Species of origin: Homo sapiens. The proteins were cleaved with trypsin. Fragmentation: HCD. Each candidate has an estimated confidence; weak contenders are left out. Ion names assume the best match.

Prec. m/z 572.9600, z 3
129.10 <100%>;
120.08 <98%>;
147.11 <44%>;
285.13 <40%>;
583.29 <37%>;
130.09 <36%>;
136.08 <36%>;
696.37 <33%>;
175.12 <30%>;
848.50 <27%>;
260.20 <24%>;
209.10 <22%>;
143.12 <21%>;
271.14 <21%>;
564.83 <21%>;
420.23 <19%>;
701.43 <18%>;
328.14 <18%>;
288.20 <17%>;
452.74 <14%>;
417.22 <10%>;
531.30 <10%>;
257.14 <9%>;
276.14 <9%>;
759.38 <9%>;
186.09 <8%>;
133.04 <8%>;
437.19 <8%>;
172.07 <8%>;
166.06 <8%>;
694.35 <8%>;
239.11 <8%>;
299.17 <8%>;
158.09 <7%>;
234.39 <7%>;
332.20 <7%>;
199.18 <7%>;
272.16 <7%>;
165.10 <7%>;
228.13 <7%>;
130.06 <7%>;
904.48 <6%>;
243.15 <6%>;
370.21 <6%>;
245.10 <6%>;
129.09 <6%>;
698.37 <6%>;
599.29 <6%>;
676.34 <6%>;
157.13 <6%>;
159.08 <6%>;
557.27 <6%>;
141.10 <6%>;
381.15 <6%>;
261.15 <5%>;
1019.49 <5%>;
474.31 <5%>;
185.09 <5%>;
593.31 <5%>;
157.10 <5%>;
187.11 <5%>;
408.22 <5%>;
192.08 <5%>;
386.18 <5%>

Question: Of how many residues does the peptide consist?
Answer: A total of 14 residues.

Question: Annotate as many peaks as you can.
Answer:
| m/z | ion |
|---|---|
| 120.08 | imm(F) |
| 129.10 | y1-18 |
| 130.09 | y1-17 |
| 133.04 | imm(C(cam)) |
| 136.08 | imm(Y) |
| 147.11 | y1 |
| 159.08 | int TG |
| 209.10 | int AH |
| 239.11 | int HT |
| 260.20 | y2 |
| 272.16 | int TGL |
| 328.14 | b2 |
| 417.22 | y6^2+ |
| 420.23 | y3 |
| 437.19 | int LYC[+57.0215] |
| 452.74 | y7^2+ |
| 583.29 | y4 |
| 599.29 | b5 |
| 696.37 | y5 |
| 698.37 | b6 |
| 904.48 | y7 |
| 1019.49 | y8 |

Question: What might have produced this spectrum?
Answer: [+43.0058]-FHTGLVDAHLYC[+57.0215]LK (0.90)

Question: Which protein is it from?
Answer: Translation initiation factor eIF2B subunit gamma (EIF2B3, Q9NR50), residues 195 to 208.